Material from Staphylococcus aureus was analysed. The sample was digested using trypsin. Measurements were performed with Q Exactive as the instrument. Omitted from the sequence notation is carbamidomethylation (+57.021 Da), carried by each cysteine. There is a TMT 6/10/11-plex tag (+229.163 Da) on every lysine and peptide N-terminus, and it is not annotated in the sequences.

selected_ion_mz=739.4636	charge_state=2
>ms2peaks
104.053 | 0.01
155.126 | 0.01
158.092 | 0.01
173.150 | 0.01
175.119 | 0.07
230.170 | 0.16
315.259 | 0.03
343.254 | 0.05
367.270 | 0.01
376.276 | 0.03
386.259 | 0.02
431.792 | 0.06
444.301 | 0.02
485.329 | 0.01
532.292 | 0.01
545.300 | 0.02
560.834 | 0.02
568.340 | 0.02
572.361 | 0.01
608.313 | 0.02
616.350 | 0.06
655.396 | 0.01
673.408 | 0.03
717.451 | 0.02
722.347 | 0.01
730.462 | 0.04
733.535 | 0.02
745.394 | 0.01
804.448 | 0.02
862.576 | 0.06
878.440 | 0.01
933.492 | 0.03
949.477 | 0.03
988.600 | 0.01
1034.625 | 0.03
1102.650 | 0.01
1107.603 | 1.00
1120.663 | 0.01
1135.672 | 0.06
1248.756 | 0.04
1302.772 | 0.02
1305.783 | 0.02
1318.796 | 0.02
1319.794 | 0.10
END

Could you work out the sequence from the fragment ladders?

Neutral precursor mass: 1476.913 Da, from m/z 739.4636 at charge 2+.

Reading the y ions from the C-terminus, with water plus a proton (19.018) as the start:
y1 376.276: +357.258 = K(+229.16)
y2 733.535: +357.259 = K(+229.16)
y3 862.576: +129.041 = E
y5 1034.625: +172.049 = tentatively D + G, order unknown
y6 1135.672: +101.047 = T
Difference between MH+ and the last y ion: 342.25 = L/I with the terminal +229.16

b series read N-terminus first; origin at a proton (1.007):
b1 343.254: +342.247 = L/I with the terminal +229.16
b2 444.301: +101.047 = T
b4 616.350: +172.049 = tentatively D + G, order unknown
b5 745.394: +129.044 = E
b6 1102.650: +357.256 = K(+229.16)
From the last b ion to the whole peptide (MH+ - H2O): 357.26 = K(+229.16)

Partial sequence: LT<172.049>EKK. Each L may be isoleucine.

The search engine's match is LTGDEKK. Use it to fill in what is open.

The gap of 172.049 is GD, calculated 172.048.
Peptide mass: 1476.912 Da (calculated).

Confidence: very high, 99%
Annotation: 230.17 intact tag, 315.26 a1, 343.25 b1, 376.28 y1, 444.30 b2, 568.34 y6^2+, 616.35 b4, 730.46 precursor-H2O^2+, 733.54 y2, 745.39 b5, 862.58 y3, 1034.63 y5, 1102.65 b6, 1135.67 y6